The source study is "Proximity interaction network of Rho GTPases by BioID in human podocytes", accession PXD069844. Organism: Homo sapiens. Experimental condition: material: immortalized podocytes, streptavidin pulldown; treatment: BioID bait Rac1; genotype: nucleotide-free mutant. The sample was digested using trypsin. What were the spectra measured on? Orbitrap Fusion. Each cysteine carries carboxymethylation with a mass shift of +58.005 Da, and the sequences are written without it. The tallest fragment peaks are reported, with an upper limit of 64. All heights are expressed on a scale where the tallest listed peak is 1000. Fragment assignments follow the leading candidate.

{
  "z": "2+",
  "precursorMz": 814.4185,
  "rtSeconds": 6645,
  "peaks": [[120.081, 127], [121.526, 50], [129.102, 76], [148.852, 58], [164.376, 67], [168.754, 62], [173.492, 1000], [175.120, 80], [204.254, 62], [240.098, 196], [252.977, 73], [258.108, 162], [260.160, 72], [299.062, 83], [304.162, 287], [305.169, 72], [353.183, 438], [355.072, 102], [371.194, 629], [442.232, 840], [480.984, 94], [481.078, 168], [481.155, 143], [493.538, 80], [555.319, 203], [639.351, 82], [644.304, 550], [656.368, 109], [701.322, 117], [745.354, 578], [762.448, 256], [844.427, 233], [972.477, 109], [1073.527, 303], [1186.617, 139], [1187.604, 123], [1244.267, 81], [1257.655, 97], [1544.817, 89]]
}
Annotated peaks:
* 175.120 = y1
* 240.098 = b3-18
* 258.108 = b3
* 304.162 = y2
* 353.183 = b4-18
* 371.194 = b4
* 442.232 = b5
* 555.319 = b6
* 644.304 = y5
* 656.368 = b7
* 745.354 = y6
* 844.427 = y7
* 972.477 = y8
* 1073.527 = y9
* 1186.617 = y10
* 1257.655 = y11
Peptide call: (fo)-GATLALTQVTPQDER
Confidence: 90%
Calculated monoisotopic mass: 1626.8213 Da
Precursor error: +0.7 ppm
Intensity explained: 61%
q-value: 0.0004
Source protein: Cell surface glycoprotein MUC18 (MCAM, P43121)
Location: 98-112
Taxon: Homo sapiens